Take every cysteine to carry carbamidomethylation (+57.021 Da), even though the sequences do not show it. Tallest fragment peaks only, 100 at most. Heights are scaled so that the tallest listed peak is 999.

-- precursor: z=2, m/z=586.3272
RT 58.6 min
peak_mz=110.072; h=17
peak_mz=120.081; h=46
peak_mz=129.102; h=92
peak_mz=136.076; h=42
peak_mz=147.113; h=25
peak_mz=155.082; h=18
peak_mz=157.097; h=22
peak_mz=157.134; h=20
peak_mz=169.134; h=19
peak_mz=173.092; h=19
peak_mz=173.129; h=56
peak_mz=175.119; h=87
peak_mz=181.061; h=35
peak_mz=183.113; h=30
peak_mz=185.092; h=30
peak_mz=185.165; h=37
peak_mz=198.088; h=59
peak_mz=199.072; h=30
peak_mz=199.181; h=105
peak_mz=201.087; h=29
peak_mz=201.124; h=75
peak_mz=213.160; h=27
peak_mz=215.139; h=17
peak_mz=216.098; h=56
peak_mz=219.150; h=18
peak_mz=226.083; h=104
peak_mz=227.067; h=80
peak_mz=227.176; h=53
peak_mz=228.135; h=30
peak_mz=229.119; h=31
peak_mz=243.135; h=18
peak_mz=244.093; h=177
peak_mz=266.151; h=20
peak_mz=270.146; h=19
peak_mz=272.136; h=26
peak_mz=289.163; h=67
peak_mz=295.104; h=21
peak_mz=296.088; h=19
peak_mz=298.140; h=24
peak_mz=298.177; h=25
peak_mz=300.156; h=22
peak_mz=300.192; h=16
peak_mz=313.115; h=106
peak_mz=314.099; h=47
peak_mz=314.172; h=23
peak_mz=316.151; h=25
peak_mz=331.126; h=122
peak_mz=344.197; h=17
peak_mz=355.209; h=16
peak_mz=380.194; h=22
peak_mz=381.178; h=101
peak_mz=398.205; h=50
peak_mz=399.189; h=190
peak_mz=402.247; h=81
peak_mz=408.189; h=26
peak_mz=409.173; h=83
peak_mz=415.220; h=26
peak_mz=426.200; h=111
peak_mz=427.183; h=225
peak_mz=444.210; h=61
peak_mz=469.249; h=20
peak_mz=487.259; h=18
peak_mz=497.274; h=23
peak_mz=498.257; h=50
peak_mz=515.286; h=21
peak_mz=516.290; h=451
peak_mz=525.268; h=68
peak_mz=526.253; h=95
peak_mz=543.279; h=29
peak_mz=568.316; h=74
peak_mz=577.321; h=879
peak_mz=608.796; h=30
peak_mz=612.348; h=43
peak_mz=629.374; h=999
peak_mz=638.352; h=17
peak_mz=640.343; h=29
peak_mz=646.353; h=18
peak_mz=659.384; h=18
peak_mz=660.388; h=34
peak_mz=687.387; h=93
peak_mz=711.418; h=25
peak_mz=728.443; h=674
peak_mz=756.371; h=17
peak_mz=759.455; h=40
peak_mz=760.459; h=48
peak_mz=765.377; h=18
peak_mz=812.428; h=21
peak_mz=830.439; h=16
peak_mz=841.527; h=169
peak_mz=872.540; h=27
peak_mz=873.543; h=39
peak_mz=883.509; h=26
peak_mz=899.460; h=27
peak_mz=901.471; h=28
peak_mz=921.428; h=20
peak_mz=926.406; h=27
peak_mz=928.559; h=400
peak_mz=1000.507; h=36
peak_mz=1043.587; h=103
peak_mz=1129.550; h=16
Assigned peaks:
175.12	y1 +R
289.16	y2 +N
402.25	y3 +L
516.29	y4 +N
629.37	y5 +I
728.44	y6 +V
841.53	y7 +L
928.56	y8 +S
1043.59	y9 +D
244.09	b2 +QD
331.13	b3 +S
444.21	b4 +L
543.28	b5 +V
272.14	y2-NH3
612.35	y5-NH3
711.42	y6-NH3
226.08	b2-H2O
227.07	b2-NH3
313.12	b3-H2O
314.10	b3-NH3
426.20	b4-H2O
427.18	b4-NH3
525.27	b5-H2O
526.25	b5-NH3
638.35	b6-H2O
216.10	a2
515.29	a5
577.32	precursor-H2O 2+
173.13	SL-CO internal
183.11	SL-H2O internal
185.17	LV-CO internal
201.12	SL internal
213.16	LV internal
228.14	IN internal
298.14	DSL-H2O internal
300.19	SLV internal
316.15	DSL internal
415.22	DSLV internal
Proposed peptide: QDSLVINLNR
Assignment confidence: 0.99
Could also be: none found
PTMs: none
Formula: C49H86N16O17
Monoisotopic mass: 1170.6357 Da
Error: +3.5 ppm
Backbone bonds with an ion: 9 of 9
Observed mass: 1170.640 Da
Order not shown by the fragments: none

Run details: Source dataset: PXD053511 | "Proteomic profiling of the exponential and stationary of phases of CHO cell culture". The sample analysed here came from Cricetulus griseus. Sample details: strain: CHO-K1GS (non-antibody producing); material: cell pellet; medium: CD FortiCHO with 4 mM L-glutamine; treatment: cycloheximide before harvest; dose: 100 µg/ml for 5 min; time: 96 h (exponential phase). Cleavage enzyme: trypsin. How were the spectra acquired? On Orbitrap Eclipse, using HCD.